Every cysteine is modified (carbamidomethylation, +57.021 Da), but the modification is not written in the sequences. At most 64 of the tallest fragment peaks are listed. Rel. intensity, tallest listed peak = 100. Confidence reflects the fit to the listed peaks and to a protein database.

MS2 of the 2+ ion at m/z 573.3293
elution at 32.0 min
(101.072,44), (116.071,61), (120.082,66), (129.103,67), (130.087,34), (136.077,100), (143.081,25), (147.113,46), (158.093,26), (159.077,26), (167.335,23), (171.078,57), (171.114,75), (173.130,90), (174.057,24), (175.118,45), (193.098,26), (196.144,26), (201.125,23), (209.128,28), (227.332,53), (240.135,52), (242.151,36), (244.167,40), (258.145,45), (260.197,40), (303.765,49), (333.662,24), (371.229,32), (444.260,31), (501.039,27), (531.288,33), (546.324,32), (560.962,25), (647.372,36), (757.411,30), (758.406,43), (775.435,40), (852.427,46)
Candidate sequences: {"LGSIQTSAQLK": "very strong, 99%"}
Modifications: none
Mass error: -1.0 ppm
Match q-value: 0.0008
Precursor neutral mass: 1144.644 Da
Labelled peaks: imm Q 101.07; y1-H2O 129.10; y1-NH3 130.09; y1 147.11; b2 171.11; b3-H2O 240.14; b3 258.15; y2 260.20; b4 371.23; y5 546.32; y6 647.37; b8 758.41; y7 775.44

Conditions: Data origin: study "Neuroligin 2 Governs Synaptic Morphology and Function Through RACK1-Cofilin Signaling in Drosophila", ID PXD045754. In terms of species, the sample is from Drosophila melanogaster. Conditions of this sample: extract: affinity pull-down. The digesting enzyme was trypsin. Acquired on Q Exactive with HCD.